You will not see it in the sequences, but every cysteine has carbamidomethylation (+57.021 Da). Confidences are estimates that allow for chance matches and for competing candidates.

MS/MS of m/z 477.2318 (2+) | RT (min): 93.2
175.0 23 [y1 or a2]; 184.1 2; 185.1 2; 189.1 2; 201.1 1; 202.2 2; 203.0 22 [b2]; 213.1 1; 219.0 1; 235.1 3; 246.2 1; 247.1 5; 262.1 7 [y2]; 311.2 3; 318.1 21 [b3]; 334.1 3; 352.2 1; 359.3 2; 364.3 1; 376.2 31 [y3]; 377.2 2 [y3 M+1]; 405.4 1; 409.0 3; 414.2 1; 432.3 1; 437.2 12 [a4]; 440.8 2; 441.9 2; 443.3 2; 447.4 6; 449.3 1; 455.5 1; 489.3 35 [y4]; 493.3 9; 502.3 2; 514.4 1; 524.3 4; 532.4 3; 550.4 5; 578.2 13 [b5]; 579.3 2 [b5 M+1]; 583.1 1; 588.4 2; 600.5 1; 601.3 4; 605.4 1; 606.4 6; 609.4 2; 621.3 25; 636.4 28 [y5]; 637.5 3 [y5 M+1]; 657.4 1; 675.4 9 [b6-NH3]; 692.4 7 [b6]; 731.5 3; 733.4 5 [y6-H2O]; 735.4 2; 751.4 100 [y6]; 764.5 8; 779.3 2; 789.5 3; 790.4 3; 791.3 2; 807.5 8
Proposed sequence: AMDFLNSR - high
Bonds covered: 5 of 7; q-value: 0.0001; Order not fixed by the main ion series: A1-M2, S7-R8

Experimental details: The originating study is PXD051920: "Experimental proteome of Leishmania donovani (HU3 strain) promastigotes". The analysed material came from Leishmania donovani. The sample: strain: HU3; material: promastigote cells; time: mid-logarithmic growth phase; medium: RPMI with 10% fetal bovine serum and hemin. Protease used: trypsin. The mass spectrometer used for acquisition was LTQ Orbitrap Velos. MS2 resolution: low (0.5 m/z tolerance).